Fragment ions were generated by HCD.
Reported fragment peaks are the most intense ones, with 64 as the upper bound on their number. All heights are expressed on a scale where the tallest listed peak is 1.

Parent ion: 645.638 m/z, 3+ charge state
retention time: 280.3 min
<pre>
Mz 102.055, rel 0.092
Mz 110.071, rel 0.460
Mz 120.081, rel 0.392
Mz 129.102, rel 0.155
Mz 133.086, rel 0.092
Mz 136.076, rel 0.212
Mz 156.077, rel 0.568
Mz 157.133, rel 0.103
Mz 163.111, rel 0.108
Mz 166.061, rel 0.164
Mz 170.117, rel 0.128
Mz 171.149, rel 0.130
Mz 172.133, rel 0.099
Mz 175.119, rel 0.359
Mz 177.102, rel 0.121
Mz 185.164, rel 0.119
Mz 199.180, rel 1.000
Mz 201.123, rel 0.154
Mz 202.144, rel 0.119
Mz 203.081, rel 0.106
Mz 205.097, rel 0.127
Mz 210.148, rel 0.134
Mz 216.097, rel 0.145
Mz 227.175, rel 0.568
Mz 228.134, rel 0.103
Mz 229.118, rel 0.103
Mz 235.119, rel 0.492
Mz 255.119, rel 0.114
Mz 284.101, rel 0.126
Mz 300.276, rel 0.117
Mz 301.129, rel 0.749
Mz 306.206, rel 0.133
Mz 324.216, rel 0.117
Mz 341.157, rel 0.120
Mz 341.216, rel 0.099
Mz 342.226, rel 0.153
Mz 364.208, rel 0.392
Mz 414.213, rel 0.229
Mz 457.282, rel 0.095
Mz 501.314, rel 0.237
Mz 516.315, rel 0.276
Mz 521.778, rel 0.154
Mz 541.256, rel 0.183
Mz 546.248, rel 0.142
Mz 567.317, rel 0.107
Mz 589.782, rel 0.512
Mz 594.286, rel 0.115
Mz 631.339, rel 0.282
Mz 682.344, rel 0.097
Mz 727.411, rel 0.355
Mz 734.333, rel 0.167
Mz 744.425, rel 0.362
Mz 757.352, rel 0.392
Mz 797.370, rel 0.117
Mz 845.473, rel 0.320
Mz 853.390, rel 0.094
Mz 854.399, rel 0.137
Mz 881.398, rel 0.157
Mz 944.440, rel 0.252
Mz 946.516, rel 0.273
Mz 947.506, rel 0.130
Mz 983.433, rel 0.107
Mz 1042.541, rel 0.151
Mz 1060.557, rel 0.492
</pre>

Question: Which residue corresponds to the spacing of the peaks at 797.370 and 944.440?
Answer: Measured gap 147.070 versus residue mass 147.068: a match to phenylalanine (F).

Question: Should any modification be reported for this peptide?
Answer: Yes, modified as follows: deamidation on N10.

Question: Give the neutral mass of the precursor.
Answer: Computed: 1933.892 Da. Method: (m/z − 1.00728) × 3.

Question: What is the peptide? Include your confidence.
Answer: YHIDLDPHFN(deam)DILGQH
Conf.: 99%

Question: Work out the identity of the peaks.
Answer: 110.071 [Imm-H]; 120.081 [Imm-F]; 136.076 [Imm-Y]; 156.077 [y1]; 301.129 [b2]; 341.157 [y3]; 414.213 [b3]; 541.256 [y9^2+]; 567.317 [y5]; 589.782 [y10^2+]; 682.344 [y6]; 757.352 [b6]; 797.370 [y7]; 854.399 [b7]; 944.440 [y8]